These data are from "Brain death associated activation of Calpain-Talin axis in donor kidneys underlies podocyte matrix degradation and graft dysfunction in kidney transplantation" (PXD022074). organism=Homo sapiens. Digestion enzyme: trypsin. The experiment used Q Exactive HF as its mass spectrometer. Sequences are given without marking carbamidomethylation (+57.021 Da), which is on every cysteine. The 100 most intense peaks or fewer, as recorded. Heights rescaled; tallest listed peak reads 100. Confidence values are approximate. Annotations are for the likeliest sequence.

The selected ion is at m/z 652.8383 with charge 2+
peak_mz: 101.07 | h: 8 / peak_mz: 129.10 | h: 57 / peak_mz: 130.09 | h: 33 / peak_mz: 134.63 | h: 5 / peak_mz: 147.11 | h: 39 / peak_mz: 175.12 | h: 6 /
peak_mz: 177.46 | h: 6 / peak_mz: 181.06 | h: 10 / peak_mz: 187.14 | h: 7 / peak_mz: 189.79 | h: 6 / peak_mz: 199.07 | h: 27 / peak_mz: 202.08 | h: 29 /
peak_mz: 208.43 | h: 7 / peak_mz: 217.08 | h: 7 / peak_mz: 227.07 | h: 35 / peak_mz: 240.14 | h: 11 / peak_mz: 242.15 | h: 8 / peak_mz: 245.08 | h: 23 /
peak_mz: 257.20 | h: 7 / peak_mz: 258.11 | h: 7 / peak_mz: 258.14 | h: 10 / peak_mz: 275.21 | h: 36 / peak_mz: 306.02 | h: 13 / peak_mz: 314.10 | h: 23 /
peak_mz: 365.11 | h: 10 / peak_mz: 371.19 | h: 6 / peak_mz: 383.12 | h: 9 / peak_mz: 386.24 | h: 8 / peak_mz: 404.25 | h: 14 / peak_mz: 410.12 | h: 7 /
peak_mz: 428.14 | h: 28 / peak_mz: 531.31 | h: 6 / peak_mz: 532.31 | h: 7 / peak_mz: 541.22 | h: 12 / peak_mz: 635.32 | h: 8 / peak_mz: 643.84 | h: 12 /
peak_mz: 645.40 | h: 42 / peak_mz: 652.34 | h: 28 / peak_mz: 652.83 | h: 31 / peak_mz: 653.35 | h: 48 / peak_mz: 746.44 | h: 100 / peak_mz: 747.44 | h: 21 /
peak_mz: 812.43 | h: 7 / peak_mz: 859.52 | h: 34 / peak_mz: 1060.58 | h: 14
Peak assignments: [(147.11, "y1"), (275.21, "y2"), (404.25, "y3"), (532.31, "y4"), (645.40, "y5"), (746.44, "y6"), (859.52, "y7"), (1060.58, "y9"), (245.08, "b2"), (129.10, "y1-H2O"), (130.09, "y1-NH3"), (257.20, "y2-H2O"), (386.24, "y3-H2O"), (227.07, "b2-H2O"), (314.10, "b3-H2O"), (428.14, "b4-H2O"), (541.22, "b5-H2O"), (217.08, "a2"), (643.84, "precursor-H2O^2"), (652.83, "precursor^2"), (202.08, "int. SN"), (240.14, "int. EK-H2O"), (242.15, "int. LQ"), (258.14, "int. EK"), (371.19, "int. LQE"), (101.07, "immonium Q"), (747.44, "y6 M+1")]
Sequence: EDSNLTLQEKK
Estimated probability: 99%
Alternative assignments: nothing close
Modifications: none; Elemental formula: C54H93N15O22; Calculated monoisotopic mass: 1303.6620 Da; Precursor mass error: +0.1 ppm; Explained intensity: 75%; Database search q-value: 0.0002; From protein: Ras GTPase-activating-like protein IQGAP1 (IQGAP1, P46940); Protein positions: 1446-1456; Neutral mass: 1303.662 Da